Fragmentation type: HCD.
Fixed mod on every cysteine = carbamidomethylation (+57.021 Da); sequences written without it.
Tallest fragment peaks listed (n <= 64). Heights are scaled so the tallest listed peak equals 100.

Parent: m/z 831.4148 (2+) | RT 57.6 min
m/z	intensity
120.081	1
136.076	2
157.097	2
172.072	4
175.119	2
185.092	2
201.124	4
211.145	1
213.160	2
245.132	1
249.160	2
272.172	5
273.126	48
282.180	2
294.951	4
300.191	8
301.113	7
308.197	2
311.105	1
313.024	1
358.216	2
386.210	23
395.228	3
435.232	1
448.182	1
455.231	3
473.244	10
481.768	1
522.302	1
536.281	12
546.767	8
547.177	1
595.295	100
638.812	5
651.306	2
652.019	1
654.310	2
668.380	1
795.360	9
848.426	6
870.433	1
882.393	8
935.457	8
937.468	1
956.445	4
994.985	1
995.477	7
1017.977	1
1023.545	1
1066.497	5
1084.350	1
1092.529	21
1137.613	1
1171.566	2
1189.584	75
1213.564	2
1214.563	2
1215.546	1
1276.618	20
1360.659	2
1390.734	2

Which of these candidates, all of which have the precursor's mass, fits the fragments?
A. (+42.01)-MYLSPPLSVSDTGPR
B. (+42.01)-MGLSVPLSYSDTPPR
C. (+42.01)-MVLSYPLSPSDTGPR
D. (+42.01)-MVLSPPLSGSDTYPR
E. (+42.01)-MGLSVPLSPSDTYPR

The answer is (+42.01)-MVLSPPLSGSDTYPR, option D. Matches (b and y ions) = 2 for A, 2 for B, 9 for C, 17 for D and 5 for E.

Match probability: 99%
Annotation:
- 136.076: imm. Y
- 157.097: int SP-CO
- 175.119: y1
- 185.092: int SP
- 201.124: int LS
- 211.145: int PL
- 213.160: int VL
- 245.132: a2
- 272.172: y2
- 273.126: b2
- 282.180: int VLS-H2O
- 300.191: int VLS
- 308.197: int PPL
- 358.216: a3
- 386.210: b3
- 395.228: int LSPP
- 435.232: y3
- 455.231: b4-H2O
- 473.244: b4
- 536.281: y4
- 546.767: y10(2+)
- 595.295: y11(2+)
- 638.812: y12(2+)
- 651.306: y5
- 795.360: y7
- 882.393: y8
- 995.477: y9
- 1092.529: y10
- 1171.566: y11-H2O
- 1189.584: y11
- 1276.618: y12